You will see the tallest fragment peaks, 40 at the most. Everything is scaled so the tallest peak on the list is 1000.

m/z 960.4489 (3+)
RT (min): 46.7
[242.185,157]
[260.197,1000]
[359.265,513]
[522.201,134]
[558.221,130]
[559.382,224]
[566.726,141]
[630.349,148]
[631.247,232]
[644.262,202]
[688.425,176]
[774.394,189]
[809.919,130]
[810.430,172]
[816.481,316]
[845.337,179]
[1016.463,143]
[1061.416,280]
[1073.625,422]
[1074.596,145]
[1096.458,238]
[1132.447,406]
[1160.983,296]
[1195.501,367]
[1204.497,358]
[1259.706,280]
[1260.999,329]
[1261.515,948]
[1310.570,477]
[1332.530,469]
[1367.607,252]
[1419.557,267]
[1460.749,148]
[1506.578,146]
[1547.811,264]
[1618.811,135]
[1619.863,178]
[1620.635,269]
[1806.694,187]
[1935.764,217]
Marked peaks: 260.197 -> y2; 359.265 -> y3; 559.382 -> y5; 688.425 -> y6; 816.481 -> y7; 1073.625 -> y9; 1259.706 -> y10; 630.349 -> y10^2+; 1460.749 -> y12; 1547.811 -> y13; 774.394 -> y13^2+; 809.919 -> y14^2+; 644.262 -> b6; 845.337 -> b8; 1061.416 -> b10; 1132.447 -> b11; 566.726 -> b11^2+; 1261.515 -> b12; 631.247 -> b12^2+; 1332.530 -> b13; 1419.557 -> b14; 1506.578 -> b15; 1620.635 -> b16; 1806.694 -> b17; 1935.764 -> b18; 1096.458 -> b20^2+; 1160.983 -> b21^2+; 1204.497 -> b22^2+; 1310.570 -> b24^2+; 242.185 -> y2-H2O; 522.201 -> b10-H2O^2+; 558.221 -> b11-NH3^2+; 1195.501 -> b22-H2O^2+
Interpretation: GDRGEESNESAEASSNWEKQESIVLK (99%)
Mods: none
Elemental formula: C118H187N35O49
Bond coverage: 17 of 25
Organism: Mus musculus
Precursor neutral mass: 2878.325 Da
Order not shown by the fragments: G1-E6, S7-N8, E9-S10, L25-K26

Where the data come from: Sample source (organism): Mus musculus. Experimental condition: material: nuclear extract; extract: GFP-trap immunoprecipitate. The proteins had been digested by trypsin. Instrument: Q Exactive HF-X (fragmentation by HCD).